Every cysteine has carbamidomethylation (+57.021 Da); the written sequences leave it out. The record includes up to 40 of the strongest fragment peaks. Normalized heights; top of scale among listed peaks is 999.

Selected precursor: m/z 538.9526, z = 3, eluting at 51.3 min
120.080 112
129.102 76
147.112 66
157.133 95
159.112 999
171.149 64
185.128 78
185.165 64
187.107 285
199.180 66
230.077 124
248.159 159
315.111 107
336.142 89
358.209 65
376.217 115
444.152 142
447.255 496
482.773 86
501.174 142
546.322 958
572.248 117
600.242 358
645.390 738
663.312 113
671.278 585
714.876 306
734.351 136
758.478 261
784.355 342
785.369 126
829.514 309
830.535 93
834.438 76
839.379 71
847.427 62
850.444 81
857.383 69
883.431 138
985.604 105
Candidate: SVPGCEGVALVVAQTK - secure
Modified residues: only the fixed ones | Elemental formula: C69H119N19O23S | Monoisotopic mass: 1613.8447 Da | Backbone bonds with an ion: 10 of 15 | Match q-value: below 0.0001 | Protein: IgGFc-binding protein (FCGBP, Q9Y6R7) | Residues: 350-365 | Organism: Homo sapiens | Precursor neutral mass: 1613.836 Da | Residues the ladder does not order: S1-V2, P3-E6, G7-V8
Ions assigned: y1-H2O (129.102), y1 (147.112), internal-AL-CO (157.133), a2 (159.112), internal-AL (185.128), b2 (187.107), y2 (248.159), internal-PGC (315.111), y3-H2O (358.209), y3 (376.217), internal-PGCE (444.152), y4 (447.255), internal-PGCEG (501.174), y5 (546.322), internal-PGCEGV (600.242), y6 (645.390), y14++ (714.876), y7 (758.478), y8 (829.514), b9 (857.383), y10 (985.604)

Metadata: Sample origin: Homo sapiens. Sample conditions: material: colon biopsy tissue; clinical group: severe ulcerative colitis; treatment: none (no infliximab history). The peptides result from digestion with trypsin. Which instrument and fragmentation? Orbitrap Exploris 480 and HCD.